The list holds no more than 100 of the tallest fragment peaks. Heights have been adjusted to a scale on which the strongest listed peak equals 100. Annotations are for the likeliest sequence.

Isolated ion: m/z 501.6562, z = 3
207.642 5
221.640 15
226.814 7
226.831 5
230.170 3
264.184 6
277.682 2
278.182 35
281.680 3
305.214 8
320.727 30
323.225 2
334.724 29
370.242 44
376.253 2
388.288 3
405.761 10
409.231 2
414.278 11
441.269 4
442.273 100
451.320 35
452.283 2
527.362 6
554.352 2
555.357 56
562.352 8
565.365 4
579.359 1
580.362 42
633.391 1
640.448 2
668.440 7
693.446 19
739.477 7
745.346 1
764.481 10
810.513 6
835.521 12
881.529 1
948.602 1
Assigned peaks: 451.320 = y1 | 580.362 = y2 | 693.446 = y3 | 764.481 = y4 | 835.521 = y5 | 948.602 = y6 | 442.273 = b1 | 221.640 = b1^2+ | 555.357 = b2 | 278.182 = b2^2+ | 668.440 = b3 | 334.724 = b3^2+ | 739.477 = b4 | 370.242 = b4^2+ | 810.513 = b5 | 405.761 = b5^2+ | 562.352 = y2-H2O | 281.680 = y2-H2O^2+ | 414.278 = a1 | 527.362 = a2 | 640.448 = a3 | 305.214 = tag ion
First choice: (tmtpro)-HLIAALEK(tmtpro) [very high]
Modifications: a TMTpro tag on the N-terminus and a TMTpro tag on K8
Calculated mass: 1501.9477 Da
Precursor error: -0.6 ppm
Explained intensity: 84%
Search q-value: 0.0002
From protein: Aldehyde dehydrogenase (aldH, Q6MKW1)
Measured neutral mass: 1501.947 Da

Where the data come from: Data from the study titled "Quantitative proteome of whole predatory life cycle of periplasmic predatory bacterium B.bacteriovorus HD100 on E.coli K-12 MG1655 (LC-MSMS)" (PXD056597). Material from Bdellovibrio bacteriovorus HD100 was analysed. Sample details: strain: HD100 and K-12 MG1655; material: cell pellet; genotype: wild type; medium: Ca/HEPES buffer. Digestion of the proteins employed trypsin. Spectra from Orbitrap Fusion Lumos.